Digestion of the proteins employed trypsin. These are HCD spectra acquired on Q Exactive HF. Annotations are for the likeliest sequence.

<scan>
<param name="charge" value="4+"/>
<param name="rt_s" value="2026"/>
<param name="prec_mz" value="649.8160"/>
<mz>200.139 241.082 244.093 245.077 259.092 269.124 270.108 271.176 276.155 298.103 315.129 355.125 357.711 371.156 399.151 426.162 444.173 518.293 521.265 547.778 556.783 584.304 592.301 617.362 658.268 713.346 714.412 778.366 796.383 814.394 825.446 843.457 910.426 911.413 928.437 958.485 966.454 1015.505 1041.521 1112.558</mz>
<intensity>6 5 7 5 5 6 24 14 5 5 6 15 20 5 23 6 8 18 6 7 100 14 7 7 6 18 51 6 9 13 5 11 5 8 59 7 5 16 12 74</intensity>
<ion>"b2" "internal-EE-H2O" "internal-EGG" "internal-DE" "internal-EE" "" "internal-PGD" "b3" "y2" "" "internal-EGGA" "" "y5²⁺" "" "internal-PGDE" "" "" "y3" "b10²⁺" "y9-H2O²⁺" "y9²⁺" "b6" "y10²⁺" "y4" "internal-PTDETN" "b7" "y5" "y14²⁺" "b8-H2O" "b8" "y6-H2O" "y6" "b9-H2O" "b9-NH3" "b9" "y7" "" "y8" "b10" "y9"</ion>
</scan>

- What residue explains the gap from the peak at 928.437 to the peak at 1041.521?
  A residue mass of 113.084, that of leucine or isoleucine (L/I), matches the observed gap of 113.084.

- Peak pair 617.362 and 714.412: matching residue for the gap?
  Difference 97.050, in line with proline (P) (residue mass 97.053).

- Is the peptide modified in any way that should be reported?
  Affirmative: a diglycine remnant of ubiquitin on K22.

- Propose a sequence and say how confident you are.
  KAAPTDETNIEEGGAPGDEPVK(+114.04)EK (confidence 99%)

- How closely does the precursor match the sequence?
  From the calculated m/z, 649.8148, an error of +1.9 ppm follows.

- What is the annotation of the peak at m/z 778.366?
  Assignment for m/z 778.366: y14²⁺, i.e. the last 14 residues (EEGGAPGDEPVKEK), charge 2+.

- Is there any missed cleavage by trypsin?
  Yes, 1; the enzyme did not cut after K1.

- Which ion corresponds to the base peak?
  The peak at m/z 556.783 belongs to y9²⁺, i.e. the last 9 residues (PGDEPVKEK), charge 2+.